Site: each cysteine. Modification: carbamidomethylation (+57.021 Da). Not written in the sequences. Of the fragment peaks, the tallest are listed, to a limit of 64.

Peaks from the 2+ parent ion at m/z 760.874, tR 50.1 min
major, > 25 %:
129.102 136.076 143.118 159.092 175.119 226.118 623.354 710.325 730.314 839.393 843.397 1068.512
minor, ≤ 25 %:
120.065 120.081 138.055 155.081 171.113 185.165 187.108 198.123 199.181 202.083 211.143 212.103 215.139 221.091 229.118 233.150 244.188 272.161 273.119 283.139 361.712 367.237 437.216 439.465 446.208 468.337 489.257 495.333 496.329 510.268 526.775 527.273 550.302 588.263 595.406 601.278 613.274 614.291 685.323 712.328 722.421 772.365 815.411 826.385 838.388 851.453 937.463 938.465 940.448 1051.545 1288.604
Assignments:
y1 +T	120.065
y2 +L	233.150
b6	601.278
b7 +E	730.314
b8 +L	843.397
b9 +P	940.448
b10 +Q	1068.512
b12 +YG	1288.604
y2-H2O	215.139
y3-H2O	272.161
b3-H2O	212.103
b5-H2O	446.208
imm. Y	136.076
Candidate peptides: {"ASAYAHELPQYGLT": "very high, 99%"}
PTMs: none | Chemical formula: C69H101N17O22 | Calculated monoisotopic mass: 1519.7307 Da | Explained intensity: 36% | Bonds covered: 7 of 13 | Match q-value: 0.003 | Observed mass: 1519.733 Da | Order taken from the database: A1-H6, Y11-G12

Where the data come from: Sample species: Arabidopsis thaliana. Conditions of this sample: material: seedlings; time: 10 days growth; medium: liquid half-strength Murashige and Skoog with 1% sucrose; extract: microsomal fraction, anti-GFP immunoprecipitation. Proteins were subjected to digestion with trypsin. Recorded with HCD fragmentation (instrument: Q Exactive HF).